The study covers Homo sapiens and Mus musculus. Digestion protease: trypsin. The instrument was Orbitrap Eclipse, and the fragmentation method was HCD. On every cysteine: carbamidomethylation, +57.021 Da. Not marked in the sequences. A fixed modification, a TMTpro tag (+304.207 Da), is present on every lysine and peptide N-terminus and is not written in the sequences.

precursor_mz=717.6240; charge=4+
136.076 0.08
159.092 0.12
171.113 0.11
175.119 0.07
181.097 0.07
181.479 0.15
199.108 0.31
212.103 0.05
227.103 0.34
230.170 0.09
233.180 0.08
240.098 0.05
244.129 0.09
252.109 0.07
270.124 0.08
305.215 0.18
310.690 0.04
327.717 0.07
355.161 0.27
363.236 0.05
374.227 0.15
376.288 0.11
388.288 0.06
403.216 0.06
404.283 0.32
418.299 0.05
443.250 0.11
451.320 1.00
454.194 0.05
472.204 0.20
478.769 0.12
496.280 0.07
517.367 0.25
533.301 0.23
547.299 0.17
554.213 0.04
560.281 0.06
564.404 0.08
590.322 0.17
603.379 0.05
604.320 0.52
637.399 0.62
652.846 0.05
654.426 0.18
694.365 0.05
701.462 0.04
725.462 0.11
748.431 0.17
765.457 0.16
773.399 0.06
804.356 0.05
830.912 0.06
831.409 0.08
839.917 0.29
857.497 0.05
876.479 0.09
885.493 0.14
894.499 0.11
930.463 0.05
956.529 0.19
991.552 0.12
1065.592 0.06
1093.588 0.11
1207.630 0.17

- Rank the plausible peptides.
  VLHACAHNPTGTDPTPEQWK
Estimated probability: 0.99

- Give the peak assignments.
  451.32 [y1+], 637.40 [y2+], 604.32 [b8++], 227.10 [int. PE], 404.28 [b1+], 199.11 [int. PT], 839.92 [b13++], 355.16 [int. PEQ], 517.37 [b2+], 472.20 [int. PTGTD], 956.53 [b6+], 305.22 [intact tag], 654.43 [b3+], 748.43 [y3-NH3+], 547.30 [b7++], 1207.63 [b8+], 765.46 [y3+], 885.49 [b5+], 478.77 [b6++], 991.55 [y5+], 159.09 [W immonium], 376.29 [a1+], 725.46 [b4+], 443.25 [b5++], 171.11 [int. PT-CO], 894.50 [y4+], 1093.59 [b7+], 831.41 [b13-NH3++], 496.28 [y5++], 327.72 [b3++], 252.11 [int. HN], 181.10 [int. PT-H2O], 560.28 [b13+++], 1065.59 [a7+], 830.91 [b13-H2O++], 403.22 [b8+++], 773.40 [b12-H2O++], 694.37 [b10-H2O++], 652.85 [b9++], 857.50 [a5+], 930.46 [b15-NH3++], 363.24 [b4++], 212.10 [int. NP], 310.69 [y2-NH3++]

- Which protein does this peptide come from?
  Aspartate aminotransferase, cytoplasmic (Got1, P05201, Mus musculus), residues 188 to 207.

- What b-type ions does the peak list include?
  b1, b2, b3, b4, b5, b6, b7, b8, b9 and b13.

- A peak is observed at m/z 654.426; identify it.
  The m/z 654.426 peak is b3+, meaning the first 3 residues (VLH), charge 1+.

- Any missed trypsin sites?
  There are none.